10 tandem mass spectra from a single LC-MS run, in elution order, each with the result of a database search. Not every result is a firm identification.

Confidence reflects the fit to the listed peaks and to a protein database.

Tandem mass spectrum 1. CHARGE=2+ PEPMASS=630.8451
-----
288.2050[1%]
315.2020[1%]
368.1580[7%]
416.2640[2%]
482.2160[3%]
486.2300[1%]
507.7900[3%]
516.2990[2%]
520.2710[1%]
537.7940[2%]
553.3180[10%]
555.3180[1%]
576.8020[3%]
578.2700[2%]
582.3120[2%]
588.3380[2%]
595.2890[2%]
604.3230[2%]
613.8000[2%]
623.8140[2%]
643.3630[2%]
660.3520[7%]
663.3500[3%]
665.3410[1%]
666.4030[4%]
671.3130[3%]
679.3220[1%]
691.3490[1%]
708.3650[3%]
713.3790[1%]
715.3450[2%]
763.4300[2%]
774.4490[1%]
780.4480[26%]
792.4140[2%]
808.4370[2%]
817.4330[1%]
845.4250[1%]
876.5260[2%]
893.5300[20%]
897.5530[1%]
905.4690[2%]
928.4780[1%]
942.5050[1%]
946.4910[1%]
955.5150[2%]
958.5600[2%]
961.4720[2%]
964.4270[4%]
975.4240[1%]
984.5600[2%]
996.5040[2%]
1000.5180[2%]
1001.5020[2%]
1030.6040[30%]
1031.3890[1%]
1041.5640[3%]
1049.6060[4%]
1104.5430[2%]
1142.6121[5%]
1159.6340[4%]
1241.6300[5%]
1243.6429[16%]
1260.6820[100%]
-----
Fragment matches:
288.2050 y2 +LR
416.2640 y3 +Q
553.3180 y4 +H
666.4030 y5 +I
780.4480 y6 +N
893.5300 y7 +I
1030.6040 y8 +H
1159.6340 y9 +E
368.1580 b3 +TEH
595.2890 b5 +IN
708.3650 b6 +I
845.4250 b7 +H
763.4300 y6-NH3
1142.6121 y9-NH3
691.3490 b6-NH3
817.4330 a7
1260.6820 precursor
Call: TEHINIHQLR
Assignment confidence: confident
Next best: none close

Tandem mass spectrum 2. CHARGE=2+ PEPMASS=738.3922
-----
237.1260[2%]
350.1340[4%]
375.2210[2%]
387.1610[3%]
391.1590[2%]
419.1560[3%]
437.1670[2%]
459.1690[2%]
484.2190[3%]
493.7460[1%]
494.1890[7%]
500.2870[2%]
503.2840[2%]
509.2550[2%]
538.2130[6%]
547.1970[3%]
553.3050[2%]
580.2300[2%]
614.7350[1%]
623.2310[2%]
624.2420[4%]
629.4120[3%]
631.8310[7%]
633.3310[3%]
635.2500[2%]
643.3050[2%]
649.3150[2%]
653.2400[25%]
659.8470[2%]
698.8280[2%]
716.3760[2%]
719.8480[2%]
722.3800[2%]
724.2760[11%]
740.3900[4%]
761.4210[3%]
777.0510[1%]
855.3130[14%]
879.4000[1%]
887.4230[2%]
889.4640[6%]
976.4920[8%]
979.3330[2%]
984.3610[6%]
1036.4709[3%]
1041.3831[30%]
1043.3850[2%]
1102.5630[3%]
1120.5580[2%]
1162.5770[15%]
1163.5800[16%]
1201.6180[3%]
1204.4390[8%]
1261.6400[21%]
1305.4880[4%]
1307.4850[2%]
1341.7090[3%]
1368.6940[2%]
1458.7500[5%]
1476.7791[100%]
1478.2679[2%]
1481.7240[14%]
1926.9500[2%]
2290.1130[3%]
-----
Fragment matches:
375.2210 y3 +VEK
503.2840 y4 +Q
889.4640 y7 +EKE
976.4920 y8 +S
1162.5770 y9 +W
1261.6400 y10 +V
500.2870 b4
1163.5800 y9 M+1
Call: TLVWSEKEQVEK
Assignment confidence: fairly confident
Next best: none close

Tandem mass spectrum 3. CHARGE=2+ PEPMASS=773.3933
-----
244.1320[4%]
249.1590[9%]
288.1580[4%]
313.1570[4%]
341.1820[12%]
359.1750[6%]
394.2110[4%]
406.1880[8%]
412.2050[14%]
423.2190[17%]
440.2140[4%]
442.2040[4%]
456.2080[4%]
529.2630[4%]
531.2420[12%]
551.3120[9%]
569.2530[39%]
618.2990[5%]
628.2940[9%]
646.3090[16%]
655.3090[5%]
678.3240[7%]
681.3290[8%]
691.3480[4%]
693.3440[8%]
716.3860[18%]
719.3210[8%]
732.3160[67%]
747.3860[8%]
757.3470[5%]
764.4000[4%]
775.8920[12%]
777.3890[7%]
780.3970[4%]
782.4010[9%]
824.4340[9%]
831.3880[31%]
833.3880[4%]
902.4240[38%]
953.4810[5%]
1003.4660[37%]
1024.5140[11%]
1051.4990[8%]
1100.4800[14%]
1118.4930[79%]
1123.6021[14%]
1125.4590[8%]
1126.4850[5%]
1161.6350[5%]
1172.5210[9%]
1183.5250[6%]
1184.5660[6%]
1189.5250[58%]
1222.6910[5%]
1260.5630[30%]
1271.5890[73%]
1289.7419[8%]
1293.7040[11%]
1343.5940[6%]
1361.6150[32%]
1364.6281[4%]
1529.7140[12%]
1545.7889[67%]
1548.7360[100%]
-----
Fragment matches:
782.4010 y6
1123.6021 y9 +DLI
1293.7040 y11 +AV
764.4000 b7
1545.7889 precursor
Call: DHAVDLIQKGYMR
Assignment confidence: tentative
Next best: none close

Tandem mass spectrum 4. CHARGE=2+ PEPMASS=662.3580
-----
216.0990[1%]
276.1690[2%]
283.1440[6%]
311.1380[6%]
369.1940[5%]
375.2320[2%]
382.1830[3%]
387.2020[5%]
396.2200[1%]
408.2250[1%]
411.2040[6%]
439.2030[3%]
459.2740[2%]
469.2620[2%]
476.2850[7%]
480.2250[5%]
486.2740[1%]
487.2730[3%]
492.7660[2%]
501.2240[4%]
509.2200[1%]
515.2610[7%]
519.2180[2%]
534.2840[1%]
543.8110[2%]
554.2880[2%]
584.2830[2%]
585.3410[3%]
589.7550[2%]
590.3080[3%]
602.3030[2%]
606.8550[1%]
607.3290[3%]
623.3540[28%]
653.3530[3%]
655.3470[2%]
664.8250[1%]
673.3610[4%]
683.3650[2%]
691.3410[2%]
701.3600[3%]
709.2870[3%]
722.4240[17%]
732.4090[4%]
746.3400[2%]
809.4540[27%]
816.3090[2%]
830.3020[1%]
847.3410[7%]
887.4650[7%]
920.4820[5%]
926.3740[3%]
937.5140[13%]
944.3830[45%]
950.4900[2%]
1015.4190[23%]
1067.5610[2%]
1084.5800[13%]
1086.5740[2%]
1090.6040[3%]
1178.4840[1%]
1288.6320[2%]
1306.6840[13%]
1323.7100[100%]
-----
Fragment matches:
276.1690 y2 +TR
375.2320 y3 +V
476.2850 y4 +T
623.3540 y5 +F
722.4240 y6 +V
809.4540 y7 +S
937.5140 y8 +Q
469.2620 y8(2+)
1084.5800 y9 +F
387.2020 b3 +(-17.03)-QKF
515.2610 b4 +Q
602.3030 b5 +S
701.3600 b6 +V
396.2200 y7-H2O(2+)
920.4820 y8-NH3
1067.5610 y9-NH3
534.2840 y9-NH3(2+)
369.1940 b3-H2O
584.2830 b5-H2O
653.3530 precursor-H2O(2+)
1323.7100 precursor
Call: (-17.03)-QKFQSVFTVTR
Assignment confidence: confident
Next best: none close

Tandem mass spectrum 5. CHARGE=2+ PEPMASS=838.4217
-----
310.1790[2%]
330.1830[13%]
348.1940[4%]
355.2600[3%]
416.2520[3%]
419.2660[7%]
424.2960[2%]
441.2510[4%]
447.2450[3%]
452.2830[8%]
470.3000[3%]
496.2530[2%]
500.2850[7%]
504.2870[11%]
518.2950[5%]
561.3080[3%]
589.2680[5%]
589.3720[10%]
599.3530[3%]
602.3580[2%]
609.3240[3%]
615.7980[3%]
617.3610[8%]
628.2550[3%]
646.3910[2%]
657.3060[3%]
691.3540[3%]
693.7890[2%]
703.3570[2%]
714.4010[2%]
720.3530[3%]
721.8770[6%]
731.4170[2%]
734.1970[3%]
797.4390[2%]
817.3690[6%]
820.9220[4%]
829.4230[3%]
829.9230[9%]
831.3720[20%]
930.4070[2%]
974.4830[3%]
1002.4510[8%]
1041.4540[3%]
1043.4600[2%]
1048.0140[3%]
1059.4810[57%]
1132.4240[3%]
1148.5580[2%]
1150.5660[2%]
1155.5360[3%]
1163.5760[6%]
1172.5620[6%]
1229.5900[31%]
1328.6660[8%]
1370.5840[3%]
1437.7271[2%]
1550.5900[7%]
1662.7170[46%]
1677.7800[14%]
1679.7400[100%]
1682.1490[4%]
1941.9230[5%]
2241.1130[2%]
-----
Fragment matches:
589.2680 y5
817.3690 y7 +DL
1002.4510 y9 +GQ
1059.4810 y10 +G
1172.5620 y11 +I
1229.5900 y12 +G
1328.6660 y13 +V
348.1940 b3 +FSL
504.2870 b5 +VG
617.3610 b6 +I
731.4170 b8 +GG
974.4830 b10 +QD
1041.4540 y10-H2O
1155.5360 y11-NH3
330.1830 b3-H2O
599.3530 b6-H2O
589.3720 a6
829.4230 precursor-H2O(2+)
829.9230 precursor-NH3(2+)
Call: FSLVGIGGQDLNEGNR
Assignment confidence: confident
Next best: none close

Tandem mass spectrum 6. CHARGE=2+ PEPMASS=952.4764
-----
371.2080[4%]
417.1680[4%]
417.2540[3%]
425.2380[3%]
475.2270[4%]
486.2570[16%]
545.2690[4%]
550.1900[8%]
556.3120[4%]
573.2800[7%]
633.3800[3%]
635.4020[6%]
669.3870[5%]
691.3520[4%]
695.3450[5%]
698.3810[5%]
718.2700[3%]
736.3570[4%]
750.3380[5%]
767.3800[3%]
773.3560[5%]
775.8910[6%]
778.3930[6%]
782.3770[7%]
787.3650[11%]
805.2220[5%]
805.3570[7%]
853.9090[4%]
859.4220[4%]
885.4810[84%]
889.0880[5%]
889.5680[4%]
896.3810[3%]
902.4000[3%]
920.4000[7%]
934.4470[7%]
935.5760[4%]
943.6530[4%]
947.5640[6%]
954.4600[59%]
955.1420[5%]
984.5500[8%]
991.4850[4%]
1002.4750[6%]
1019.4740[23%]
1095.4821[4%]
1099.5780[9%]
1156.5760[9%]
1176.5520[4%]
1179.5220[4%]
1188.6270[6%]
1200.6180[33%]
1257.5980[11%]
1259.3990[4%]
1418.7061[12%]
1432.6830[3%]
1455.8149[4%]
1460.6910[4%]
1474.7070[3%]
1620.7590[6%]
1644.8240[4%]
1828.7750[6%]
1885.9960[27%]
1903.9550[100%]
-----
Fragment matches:
885.4810 y9
984.5500 y10 +V
1099.5780 y11 +D
1200.6180 y12 +T
1418.7061 y14 +SM
1620.7590 y16 +SD
486.2570 b5
920.4000 b9
1019.4740 b10 +V
787.3650 b8-H2O
902.4000 b9-H2O
991.4850 a10
1903.9550 precursor
Call: GLLSDSMTDVPVDTGVAAR
Assignment confidence: fairly confident
Next best: none close

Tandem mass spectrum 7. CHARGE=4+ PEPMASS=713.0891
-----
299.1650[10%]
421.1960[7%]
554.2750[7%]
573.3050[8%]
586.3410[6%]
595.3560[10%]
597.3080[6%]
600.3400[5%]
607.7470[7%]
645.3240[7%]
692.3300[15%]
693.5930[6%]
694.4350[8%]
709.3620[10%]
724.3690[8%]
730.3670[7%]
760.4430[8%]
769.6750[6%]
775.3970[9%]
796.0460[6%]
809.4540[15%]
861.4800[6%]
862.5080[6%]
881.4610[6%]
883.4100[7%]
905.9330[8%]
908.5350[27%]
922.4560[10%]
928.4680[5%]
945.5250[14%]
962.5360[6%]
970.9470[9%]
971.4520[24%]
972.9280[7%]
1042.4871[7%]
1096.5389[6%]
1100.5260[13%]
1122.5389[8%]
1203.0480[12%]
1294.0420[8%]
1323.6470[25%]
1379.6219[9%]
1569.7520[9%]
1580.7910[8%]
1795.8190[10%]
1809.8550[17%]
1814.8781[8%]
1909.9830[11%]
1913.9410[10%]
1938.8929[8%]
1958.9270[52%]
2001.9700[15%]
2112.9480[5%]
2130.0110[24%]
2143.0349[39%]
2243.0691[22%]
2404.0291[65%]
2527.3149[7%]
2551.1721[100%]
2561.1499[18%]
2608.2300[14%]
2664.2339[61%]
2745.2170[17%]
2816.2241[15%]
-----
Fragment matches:
928.4680 y8
1100.5260 y10 +GD
922.4560 y16(2+)
2001.9700 y18 +SA
1122.5389 y20(2+) +LE
2551.1721 y22 +FC(+57.02)
2664.2339 y23 +L
2112.9480 y19-H2O
1323.6470 y23-H2O(2+)
Call: NALFC(+57.02)LESAWKTAQEGDHGSHVYTK
Assignment confidence: fairly confident
Next best: none close

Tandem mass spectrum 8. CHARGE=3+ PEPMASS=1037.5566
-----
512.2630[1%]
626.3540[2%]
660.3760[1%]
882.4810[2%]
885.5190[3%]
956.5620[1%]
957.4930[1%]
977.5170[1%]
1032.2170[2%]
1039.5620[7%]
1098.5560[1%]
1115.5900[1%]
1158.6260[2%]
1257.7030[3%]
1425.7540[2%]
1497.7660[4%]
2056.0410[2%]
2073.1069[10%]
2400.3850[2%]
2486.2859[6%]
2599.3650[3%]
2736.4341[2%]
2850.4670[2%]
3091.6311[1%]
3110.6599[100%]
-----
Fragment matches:
660.3760 y6
885.5190 y8 +PK
956.5620 y9 +A
1158.6260 y11 +AM
1257.7030 y12 +V
2486.2859 y24
2599.3650 y25 +L
2736.4341 y26 +H
2850.4670 y27 +N
1425.7540 y27(2+)
512.2630 b4
882.4810 b8
1098.5560 b10 +SE
1497.7660 b14
3110.6599 precursor
Call: LFNHLSAVSESIQALGWVAMAPKPGPYVK
Assignment confidence: fairly confident
Next best: none close

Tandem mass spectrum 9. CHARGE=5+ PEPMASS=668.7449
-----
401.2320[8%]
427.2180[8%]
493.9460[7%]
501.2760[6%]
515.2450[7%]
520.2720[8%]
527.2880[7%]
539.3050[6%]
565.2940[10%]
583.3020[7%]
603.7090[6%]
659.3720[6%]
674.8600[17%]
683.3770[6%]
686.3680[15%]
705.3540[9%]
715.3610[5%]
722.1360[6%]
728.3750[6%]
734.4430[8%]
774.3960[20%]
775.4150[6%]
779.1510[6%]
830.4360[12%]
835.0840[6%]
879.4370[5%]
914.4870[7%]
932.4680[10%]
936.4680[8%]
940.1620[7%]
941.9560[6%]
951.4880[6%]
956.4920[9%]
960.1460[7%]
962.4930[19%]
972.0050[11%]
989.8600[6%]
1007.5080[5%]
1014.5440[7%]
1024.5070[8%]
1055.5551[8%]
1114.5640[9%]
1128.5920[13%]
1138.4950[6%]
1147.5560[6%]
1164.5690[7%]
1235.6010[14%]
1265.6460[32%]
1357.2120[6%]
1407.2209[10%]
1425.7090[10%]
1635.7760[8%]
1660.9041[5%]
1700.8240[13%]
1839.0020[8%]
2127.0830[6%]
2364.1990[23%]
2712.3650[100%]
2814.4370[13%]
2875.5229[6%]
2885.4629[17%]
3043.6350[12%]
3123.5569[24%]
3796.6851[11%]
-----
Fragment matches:
539.3050 y4
686.3680 y5 +F
914.4870 y7 +LD
1128.5920 y9 +DV
1265.6460 y10 +H
2127.0830 y17
1114.5640 y18(2+) +T
2712.3650 y22
1407.2209 y23(2+) +T
527.2880 b5
830.4360 y14-NH3(2+)
962.4930 y16-NH3(2+)
Call: NIDLATPLHHTWTYQALVHDVLDFHLNR
Assignment confidence: fairly confident
Next best: none close

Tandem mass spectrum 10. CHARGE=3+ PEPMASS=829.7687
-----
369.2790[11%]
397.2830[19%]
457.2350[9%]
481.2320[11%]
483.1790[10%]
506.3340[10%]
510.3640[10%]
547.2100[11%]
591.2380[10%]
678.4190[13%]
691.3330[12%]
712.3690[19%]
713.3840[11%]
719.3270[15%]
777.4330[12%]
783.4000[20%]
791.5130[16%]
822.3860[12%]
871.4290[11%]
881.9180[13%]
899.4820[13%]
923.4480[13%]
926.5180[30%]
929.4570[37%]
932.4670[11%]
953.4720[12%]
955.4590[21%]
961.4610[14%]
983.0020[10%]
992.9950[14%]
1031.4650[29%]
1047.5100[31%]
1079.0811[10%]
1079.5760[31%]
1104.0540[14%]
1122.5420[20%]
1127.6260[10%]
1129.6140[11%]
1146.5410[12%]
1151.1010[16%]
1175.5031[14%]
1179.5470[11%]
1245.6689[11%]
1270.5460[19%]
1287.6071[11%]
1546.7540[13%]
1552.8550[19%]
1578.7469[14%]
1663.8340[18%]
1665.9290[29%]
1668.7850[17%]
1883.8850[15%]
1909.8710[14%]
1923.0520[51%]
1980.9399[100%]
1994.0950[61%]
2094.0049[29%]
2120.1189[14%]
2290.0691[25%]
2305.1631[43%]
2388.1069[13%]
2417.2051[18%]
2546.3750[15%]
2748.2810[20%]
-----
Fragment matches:
506.3340 y4
678.4190 y6 +TA
791.5130 y7 +L
1552.8550 y14
1665.9290 y15 +L
926.5180 y16(2+) +W
1923.0520 y17 +A
1994.0950 y18 +A
1079.0811 y19(2+) +Y
1151.1010 y21(2+) +GS
547.2100 b6-H2O
Call: ADGSYAAWLSRGSSTWLTAFVLK
Assignment confidence: fairly confident
Next best: none close

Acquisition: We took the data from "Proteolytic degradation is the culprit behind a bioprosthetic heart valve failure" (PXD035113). The sample was taken from Homo sapiens. The study asks which factors drive structural valve deterioration of bioprosthetic heart valves fixed with ethylene glycol diglycidyl ether (EGDE) instead of glutaraldehyde. Proteomes of EGDE-treated bioprosthetic valves explanted because of structural valve deterioration were compared with native aortic valves excised for calcific aortic valve disease. Leaflet tissue homogenised in T-PER with protease inhibitors, acetone precipitation, urea, DTT/iodoacetamide, trypsin digestion, C18 ZipTip desalting; nanoUHPLC C18 (Bruker Fifteen column), timsTOF Pro DDA-PASEF, positive mode. Enzyme used for proteolysis: trypsin.